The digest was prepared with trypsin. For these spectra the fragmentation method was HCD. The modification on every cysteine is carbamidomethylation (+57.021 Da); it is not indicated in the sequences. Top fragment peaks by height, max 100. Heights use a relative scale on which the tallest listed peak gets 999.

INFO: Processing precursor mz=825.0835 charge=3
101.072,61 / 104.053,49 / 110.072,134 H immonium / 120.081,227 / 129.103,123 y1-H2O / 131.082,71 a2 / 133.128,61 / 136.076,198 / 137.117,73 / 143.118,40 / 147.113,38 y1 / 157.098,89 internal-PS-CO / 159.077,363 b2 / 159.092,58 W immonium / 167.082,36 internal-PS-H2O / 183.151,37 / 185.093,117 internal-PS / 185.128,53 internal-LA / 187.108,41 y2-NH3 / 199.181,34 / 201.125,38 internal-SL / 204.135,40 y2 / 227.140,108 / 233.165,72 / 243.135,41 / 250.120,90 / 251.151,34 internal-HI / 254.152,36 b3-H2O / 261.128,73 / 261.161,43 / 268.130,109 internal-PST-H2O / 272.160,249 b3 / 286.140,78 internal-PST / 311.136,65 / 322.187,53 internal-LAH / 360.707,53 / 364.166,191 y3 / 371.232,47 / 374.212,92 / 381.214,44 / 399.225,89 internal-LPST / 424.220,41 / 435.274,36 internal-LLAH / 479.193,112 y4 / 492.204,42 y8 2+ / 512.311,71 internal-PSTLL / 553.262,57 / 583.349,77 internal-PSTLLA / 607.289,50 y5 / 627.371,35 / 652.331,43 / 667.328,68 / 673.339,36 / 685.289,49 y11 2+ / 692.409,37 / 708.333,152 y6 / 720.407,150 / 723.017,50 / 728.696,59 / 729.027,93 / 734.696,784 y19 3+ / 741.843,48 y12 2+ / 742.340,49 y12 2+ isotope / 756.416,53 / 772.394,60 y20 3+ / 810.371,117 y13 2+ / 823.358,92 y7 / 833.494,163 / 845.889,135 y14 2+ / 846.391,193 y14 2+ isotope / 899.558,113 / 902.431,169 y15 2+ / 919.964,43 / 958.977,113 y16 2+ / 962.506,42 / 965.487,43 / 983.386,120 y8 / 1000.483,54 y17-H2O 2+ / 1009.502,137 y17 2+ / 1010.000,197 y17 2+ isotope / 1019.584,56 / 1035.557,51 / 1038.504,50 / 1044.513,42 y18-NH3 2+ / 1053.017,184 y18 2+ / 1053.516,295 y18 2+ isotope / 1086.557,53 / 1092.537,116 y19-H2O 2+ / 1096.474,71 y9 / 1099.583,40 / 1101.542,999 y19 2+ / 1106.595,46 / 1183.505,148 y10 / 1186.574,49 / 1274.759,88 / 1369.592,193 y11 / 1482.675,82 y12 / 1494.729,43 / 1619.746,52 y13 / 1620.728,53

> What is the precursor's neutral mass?
2472.229 Da, i.e. (m/z − 1.00728) × 3.

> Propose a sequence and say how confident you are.
* TGLPSTLLAHIWSLCDTKDCGK (99%)